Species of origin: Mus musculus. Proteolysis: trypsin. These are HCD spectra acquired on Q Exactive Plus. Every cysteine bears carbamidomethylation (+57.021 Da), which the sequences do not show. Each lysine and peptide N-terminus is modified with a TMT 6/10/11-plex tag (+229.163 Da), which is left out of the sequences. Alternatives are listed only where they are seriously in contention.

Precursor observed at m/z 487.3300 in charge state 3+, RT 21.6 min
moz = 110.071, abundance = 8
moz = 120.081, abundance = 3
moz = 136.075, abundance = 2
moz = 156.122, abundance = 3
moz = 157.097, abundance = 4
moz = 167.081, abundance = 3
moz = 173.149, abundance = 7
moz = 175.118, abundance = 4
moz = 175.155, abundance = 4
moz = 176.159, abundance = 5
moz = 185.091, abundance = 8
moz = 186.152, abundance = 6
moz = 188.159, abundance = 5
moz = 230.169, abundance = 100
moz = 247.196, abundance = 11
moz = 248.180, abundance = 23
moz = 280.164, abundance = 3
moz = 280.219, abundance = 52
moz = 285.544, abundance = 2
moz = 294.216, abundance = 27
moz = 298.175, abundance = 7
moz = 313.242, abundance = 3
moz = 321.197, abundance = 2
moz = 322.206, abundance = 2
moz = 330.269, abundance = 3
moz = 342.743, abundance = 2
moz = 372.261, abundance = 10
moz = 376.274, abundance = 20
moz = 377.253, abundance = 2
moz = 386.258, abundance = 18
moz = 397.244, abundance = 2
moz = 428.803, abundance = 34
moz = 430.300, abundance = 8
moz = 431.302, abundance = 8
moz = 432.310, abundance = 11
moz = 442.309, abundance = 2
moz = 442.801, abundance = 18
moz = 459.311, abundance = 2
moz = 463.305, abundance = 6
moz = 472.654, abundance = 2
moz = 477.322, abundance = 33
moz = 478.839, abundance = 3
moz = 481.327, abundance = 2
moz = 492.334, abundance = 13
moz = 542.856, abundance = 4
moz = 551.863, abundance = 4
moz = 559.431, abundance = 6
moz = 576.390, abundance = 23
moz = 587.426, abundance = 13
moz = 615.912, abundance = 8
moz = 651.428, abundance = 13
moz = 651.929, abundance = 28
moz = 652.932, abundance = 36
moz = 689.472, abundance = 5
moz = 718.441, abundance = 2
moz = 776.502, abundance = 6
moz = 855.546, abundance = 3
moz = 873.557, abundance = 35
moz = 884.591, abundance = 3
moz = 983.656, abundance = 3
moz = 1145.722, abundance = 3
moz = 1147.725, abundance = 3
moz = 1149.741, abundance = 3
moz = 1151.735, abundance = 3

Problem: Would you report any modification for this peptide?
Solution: None.

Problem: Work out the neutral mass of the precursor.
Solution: The value is 1458.968 Da, the product of (m/z − 1.00728) and 3.

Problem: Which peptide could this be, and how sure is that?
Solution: KPSIVTK
Certainty: near certain

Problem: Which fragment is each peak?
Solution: 230.169: tag ion | 873.557: y6 | 477.322: y2 | 294.216: b1++ | 576.390: y3 | 376.274: y1 | 442.801: b4++ | 386.258: b3++ | 587.426: b1 | 492.334: b5++ | 298.175: int. PSI | 776.502: y5 | 559.431: a1 | 689.472: y4 | 542.856: b6++ | 884.591: b4 | 983.656: b5 | 855.546: y6-H2O | 280.164: int. PSI-H2O | 342.743: b2++ | 459.311: y2-H2O | 397.244: int. PSIV | 481.327: p-H2O+++ | 377.253: b3-H2O++

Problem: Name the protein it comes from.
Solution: Transcriptional regulator ATRX (Atrx, Q61687), residues 82 to 88.

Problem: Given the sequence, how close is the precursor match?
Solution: m/z calculated: 487.3320. Resulting error: -4.1 ppm.

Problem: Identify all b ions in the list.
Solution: b1, b2, b3, b4, b5 and b6.

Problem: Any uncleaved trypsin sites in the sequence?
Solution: None were missed.